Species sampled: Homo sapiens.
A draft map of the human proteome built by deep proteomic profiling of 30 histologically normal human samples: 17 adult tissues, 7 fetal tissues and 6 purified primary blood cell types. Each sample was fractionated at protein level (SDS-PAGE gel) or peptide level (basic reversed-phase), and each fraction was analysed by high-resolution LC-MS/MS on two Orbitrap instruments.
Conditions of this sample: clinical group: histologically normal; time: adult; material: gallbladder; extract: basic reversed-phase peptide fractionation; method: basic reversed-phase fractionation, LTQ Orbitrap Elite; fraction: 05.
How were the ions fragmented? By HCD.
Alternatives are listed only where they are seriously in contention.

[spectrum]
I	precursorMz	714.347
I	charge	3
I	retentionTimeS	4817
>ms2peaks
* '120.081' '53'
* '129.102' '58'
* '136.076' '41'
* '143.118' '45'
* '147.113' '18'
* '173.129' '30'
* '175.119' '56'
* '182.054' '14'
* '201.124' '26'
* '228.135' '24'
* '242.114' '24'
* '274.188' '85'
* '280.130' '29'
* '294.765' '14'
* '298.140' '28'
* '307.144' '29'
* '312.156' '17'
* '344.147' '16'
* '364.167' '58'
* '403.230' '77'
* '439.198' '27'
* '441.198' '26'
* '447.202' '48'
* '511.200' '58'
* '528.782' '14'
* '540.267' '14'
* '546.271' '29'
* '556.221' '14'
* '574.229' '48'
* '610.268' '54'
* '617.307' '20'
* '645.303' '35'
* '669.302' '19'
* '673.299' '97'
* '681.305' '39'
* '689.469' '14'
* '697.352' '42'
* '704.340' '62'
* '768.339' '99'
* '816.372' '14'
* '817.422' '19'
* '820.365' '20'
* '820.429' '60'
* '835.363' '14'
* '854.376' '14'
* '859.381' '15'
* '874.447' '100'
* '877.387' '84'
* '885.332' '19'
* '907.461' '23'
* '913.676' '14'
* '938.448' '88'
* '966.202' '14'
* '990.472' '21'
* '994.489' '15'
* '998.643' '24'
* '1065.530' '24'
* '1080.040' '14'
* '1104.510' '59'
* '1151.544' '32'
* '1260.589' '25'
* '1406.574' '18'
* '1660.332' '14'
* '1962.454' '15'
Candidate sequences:
* PGSTC(cam)AVFGLGGVGLSAVM(ox)GC(cam)K | firm
Modified residues: carbamidomethylation on C5, oxidation on M19 and carbamidomethylation on C21
Molecular formula: C90H149N25O29S3
Calculated monoisotopic mass: 2140.0115 Da
Matched intensity: 61%
Bonds covered: 16 of 21
Precursor neutral mass: 2140.019 Da
Residues whose order the peaks leave open: P1-S3, T4-A6
Fragment assignments: y1 (147.113), y2 (307.144), y3 (364.167), y4 (511.200), y5 (610.268), y6 (681.305), y7 (768.339), y9 (938.448), y12 (1151.544), b3 (242.114), b6 (574.229), b7 (673.299), b8 (820.365), b9 (877.387), b10 (990.472), b12 (1104.510), b14 (1260.589), y1-H2O (129.102), y4-CH4SO (447.202), y5-CH4SO (546.271), y6-CH4SO (617.307), y7-CH4SO (704.340), y8-CH4SO (817.422), y9-CH4SO (874.447), b6-H2O (556.221), b9-H2O (859.381), a7 (645.303), internal LS-CO (173.129), internal LS (201.124), internal GLG (228.135), imm(F) (120.081)